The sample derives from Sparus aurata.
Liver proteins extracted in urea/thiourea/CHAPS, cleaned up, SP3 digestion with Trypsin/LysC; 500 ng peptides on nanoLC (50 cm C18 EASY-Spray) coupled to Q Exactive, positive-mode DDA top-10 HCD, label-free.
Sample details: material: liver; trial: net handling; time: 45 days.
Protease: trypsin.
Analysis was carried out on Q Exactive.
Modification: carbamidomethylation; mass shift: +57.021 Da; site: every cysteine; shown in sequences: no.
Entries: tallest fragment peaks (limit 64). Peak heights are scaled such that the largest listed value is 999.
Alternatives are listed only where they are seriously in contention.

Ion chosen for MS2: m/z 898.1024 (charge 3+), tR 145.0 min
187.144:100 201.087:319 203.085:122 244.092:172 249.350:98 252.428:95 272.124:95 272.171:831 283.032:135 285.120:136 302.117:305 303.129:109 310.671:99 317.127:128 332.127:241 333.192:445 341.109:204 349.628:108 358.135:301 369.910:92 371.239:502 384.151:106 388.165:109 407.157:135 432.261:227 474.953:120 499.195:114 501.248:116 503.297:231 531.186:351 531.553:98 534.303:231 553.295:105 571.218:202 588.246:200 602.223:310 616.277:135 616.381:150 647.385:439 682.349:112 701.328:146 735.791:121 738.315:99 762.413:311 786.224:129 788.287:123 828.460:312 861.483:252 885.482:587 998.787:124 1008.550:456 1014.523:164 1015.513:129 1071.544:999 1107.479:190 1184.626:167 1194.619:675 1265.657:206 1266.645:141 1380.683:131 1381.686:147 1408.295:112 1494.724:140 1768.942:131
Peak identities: {"y2 +WK": 333.192, "y3 +V": 432.261, "y4 +A": 503.297, "y5 +L": 616.381, "y7 +PD": 828.460, "y8 +G": 885.482, "y9 +E": 1014.523, "y10 +G": 1071.544, "y11 +I": 1184.626, "b2 +AE": 201.087, "b3 +M": 332.127, "b6 +ANA": 588.246, "b7 +I": 701.328, "b10 +DQY": 1107.479, "b5-H2O": 499.195, "b6-NH3": 571.218, "internal GEG": 244.092, "internal SNT-H2O": 285.120, "internal SNT": 303.129, "internal MAN": 317.127, "internal MANA": 388.165, "internal DQY": 407.157}
Putative peptide: AEMANAIDQYVSNTIGEGPDLAVWK - secure, 99%
Mods: none; Chemical formula: C118H182N30O40S; Monoisotopic mass: 2691.2850 Da; Intensity explained: 39%; Protein: Bifunctional purine biosynthesis protein ATIC (ATIC, A0A671X2J0); Organism: Sparus aurata; Observed mass: 2691.285 Da; Order not shown by the fragments: A1-E2, A4-A6, D8-Y10, V11-T14, P19-D20, W24-K25